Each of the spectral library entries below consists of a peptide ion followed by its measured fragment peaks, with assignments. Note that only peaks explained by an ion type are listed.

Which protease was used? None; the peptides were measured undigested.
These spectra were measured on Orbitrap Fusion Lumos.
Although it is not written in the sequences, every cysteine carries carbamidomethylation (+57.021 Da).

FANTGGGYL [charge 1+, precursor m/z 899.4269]
(120.080,100) immonium F
(136.075,93) immonium Y
(191.117,41) a2
(198.087,39) internal TGG-H2O
(216.097,98) internal TGG
(219.112,75) b2
(255.108,39) internal NTG-H2O
(269.124,17) internal ANT-H2O
(273.118,49) internal NTG
(278.112,18) internal GGY
(287.131,28) internal ANT
(295.164,39) y2
(330.139,18) internal NTGG
(333.154,67) b3
(335.133,27) internal GGGY
(416.191,19) b4-H2O
(434.202,23) b4
(473.212,23) b5-H2O
(567.273,19) y6
(587.256,26) b7-H2O
(588.238,49) b7-NH3
(605.266,13) b7
(750.319,16) b8-H2O
(751.306,16) b8-NH3
Reliability: almost certain, 99%

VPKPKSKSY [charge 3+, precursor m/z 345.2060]
(136.075,34) immonium Y
(182.081,10) y1
(269.111,5) y2
(295.175,2) internal PKS-H2O
(303.165,2) internal SKS
(313.186,9) internal PKS
(397.205,6) y3
(410.732,3) y7-NH3^2
(441.280,21) internal KPKS
(466.227,2) y4-H2O
(484.238,18) y4
(528.312,11) internal PKSKS
(612.332,9) y5
(691.374,9) y6-H2O
(709.386,100) y6
(837.480,15) y7
(934.530,7) y8
Reliability: almost certain, 99%

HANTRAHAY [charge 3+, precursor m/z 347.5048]
(110.071,68) immonium H
(136.075,40) immonium Y
(181.108,12) a2
(182.081,22) y1
(209.103,18) b2
(253.118,4) y2
(290.650,13) b5^2
(323.140,3) b3
(326.168,10) b6^2
(552.298,12) a5
(580.294,6) b5
(623.336,69) a6
(651.329,23) b6
(760.391,100) a7
(788.386,24) b7
Reliability: almost certain, 99%

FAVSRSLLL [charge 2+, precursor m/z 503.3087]
(120.081,45) immonium F
(132.102,20) y1
(191.117,29) a2
(201.123,3) internal SL
(219.112,22) b2
(245.185,7) y2
(601.401,3) y5
(648.346,9) b6
(688.433,43) y6
(733.435,33) a7
(761.429,47) b7
(787.502,100) y7
(846.519,18) a8
(858.537,47) y8
(874.509,38) b8
Reliability: almost certain, 99%